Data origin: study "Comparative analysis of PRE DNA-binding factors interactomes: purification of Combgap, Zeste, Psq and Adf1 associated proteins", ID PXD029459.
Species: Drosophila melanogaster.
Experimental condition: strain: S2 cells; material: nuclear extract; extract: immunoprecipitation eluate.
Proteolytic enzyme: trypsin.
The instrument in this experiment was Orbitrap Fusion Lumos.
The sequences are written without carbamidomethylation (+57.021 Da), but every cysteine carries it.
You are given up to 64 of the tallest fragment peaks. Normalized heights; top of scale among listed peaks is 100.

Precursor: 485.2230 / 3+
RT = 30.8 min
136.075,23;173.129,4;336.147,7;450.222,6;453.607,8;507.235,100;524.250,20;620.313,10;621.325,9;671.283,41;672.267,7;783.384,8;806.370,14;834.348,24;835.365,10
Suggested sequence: HIDTGM[Oxidation]YLGMSGR
Conf.: 0.90
Lower-ranked matches: -
Modifications: oxidation on M6 | Backbone bonds with an ion: 4 of 12 | Protein: GH21273p (BEST:LD29996, Q9VNA3) | Location: 155-167 | Precursor neutral mass: 1452.647 Da
Fragment assignments:
| m/z | ion |
|---|---|
| 507.235 | y5 |
| 783.384 | y7 |
| 524.250 | b5 |
| 671.283 | b6 |
| 336.147 | b6²⁺ |
| 834.348 | b7 |
| 136.075 | Imm-Y |